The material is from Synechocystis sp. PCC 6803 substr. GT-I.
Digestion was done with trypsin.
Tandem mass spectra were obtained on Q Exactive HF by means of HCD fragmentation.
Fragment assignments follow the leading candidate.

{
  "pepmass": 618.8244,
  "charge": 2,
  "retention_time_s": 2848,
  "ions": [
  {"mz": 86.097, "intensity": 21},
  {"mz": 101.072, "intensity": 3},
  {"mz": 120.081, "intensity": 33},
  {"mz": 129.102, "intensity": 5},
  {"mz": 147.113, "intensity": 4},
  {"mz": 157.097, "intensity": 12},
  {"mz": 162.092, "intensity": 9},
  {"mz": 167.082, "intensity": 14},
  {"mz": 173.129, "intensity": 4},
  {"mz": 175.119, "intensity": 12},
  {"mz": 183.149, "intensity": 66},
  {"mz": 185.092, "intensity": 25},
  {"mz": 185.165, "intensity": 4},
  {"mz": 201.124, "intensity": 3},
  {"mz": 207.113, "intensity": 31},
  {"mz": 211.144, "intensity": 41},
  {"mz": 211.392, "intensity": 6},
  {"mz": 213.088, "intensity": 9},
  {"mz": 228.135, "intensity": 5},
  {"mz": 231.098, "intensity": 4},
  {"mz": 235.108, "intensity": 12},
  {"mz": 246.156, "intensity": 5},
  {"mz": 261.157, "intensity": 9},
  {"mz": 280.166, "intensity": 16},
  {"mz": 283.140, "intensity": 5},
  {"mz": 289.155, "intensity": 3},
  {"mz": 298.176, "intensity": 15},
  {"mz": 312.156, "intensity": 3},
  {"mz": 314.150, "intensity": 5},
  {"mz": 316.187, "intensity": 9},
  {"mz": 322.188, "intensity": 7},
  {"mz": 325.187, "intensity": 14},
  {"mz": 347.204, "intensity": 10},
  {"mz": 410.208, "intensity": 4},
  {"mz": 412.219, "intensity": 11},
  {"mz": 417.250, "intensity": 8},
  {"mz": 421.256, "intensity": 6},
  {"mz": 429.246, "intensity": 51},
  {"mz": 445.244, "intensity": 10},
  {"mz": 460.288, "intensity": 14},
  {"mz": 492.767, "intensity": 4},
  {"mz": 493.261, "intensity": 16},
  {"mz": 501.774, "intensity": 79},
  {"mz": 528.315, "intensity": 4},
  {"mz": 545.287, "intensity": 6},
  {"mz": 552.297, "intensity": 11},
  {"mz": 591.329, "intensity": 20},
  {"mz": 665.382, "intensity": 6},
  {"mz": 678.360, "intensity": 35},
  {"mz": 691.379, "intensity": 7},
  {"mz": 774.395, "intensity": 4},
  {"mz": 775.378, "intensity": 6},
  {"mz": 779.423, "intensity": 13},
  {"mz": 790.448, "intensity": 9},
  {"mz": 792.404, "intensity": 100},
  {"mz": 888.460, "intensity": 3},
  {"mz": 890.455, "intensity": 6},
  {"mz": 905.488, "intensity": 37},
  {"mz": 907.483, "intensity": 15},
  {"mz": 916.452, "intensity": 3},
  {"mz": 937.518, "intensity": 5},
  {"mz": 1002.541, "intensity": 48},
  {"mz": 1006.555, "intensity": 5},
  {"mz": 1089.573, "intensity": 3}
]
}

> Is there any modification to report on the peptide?
None to report.

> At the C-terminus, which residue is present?
The residue is arginine (R).

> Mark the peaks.
175.119,y1
246.156,y2
347.204,y3
460.288,y4
591.329,y5
678.360,y6
792.404,y7
905.488,y8
1002.541,y9
501.774,y9++
1089.573,y10
545.287,y10++
235.108,b2
445.244,b4
774.395,y7-H2O
775.378,y7-NH3
888.460,y8-NH3
492.767,y9-H2O++
493.261,y9-NH3++
314.150,b3-H2O
207.113,a2
417.250,a4
157.097,internal-SP-CO
167.082,internal-SP-H2O
183.149,internal-PL-CO
185.092,internal-SP
211.144,internal-PL
228.135,internal-LN
280.166,internal-SPL-H2O
298.176,internal-SPL
325.187,internal-PLN
412.219,internal-SPLN
86.097,imm(L/I)
120.081,imm(F)

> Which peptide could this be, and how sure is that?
{"FSPLNSMLTAR": "99%"}